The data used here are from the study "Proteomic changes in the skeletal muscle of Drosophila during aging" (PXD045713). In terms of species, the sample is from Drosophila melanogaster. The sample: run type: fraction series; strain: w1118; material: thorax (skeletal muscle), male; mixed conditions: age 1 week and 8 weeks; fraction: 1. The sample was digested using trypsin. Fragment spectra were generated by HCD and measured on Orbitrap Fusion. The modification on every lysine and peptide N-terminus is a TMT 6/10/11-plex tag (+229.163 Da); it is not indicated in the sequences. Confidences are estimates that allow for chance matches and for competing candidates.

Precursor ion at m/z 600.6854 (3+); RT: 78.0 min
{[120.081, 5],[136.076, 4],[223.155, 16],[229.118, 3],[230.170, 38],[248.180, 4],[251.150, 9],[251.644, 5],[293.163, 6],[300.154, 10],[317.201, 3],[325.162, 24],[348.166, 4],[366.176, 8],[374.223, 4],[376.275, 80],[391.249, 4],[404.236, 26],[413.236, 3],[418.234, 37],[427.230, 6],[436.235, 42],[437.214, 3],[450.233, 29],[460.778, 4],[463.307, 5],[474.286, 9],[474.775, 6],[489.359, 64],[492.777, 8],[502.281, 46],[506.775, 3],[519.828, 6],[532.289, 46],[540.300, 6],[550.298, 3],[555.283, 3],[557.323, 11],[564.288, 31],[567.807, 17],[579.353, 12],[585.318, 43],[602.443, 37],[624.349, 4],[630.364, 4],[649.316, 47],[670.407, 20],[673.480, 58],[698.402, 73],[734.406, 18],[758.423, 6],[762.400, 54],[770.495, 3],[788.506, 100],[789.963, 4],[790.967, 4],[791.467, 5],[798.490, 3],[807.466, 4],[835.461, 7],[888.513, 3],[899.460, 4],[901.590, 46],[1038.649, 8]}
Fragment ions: y1 +K = 376.275, y2 +I = 489.359, y3 +L = 602.443, y4 +A = 673.480, y5 +D = 788.506, y6 +I = 901.590, y7 +H = 1038.649, y7²⁺ = 519.828, b1 +S = 317.201, b2 +G = 374.223, b3 +Q = 502.281, b4 +M[Oxidation] = 649.316, b5 +L = 762.400, b6 +H = 899.460, b6²⁺ = 450.233, b7²⁺ +I = 506.775, b8²⁺ +D = 564.288, y5-H2O = 770.495, b4-CH4SO = 585.318, b5-CH4SO = 698.402, b6-CH4SO = 835.461, b8-H2O²⁺ = 555.283, a3 = 474.286, a5 = 734.406, prec-CH4SO³⁺ = 579.353, internal LH-CO = 223.155, internal ID = 229.118, internal LH = 251.150, internal IDA = 300.154, internal HID = 366.176, internal IDAL = 413.236, internal HIDA = 437.214, cleaved tag = 230.170
Sequence: SGQM[Oxidation]LHIDALIK
Posterior probability: 0.99
Other contenders: none
Modified residues: oxidation on M4 | Calculated mass: 1799.0381 Da | Precursor mass error: -2.1 ppm | Backbone bonds with an ion: 11 of 11 | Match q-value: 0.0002 | Taxon: Drosophila melanogaster | Stretches of unproven order: none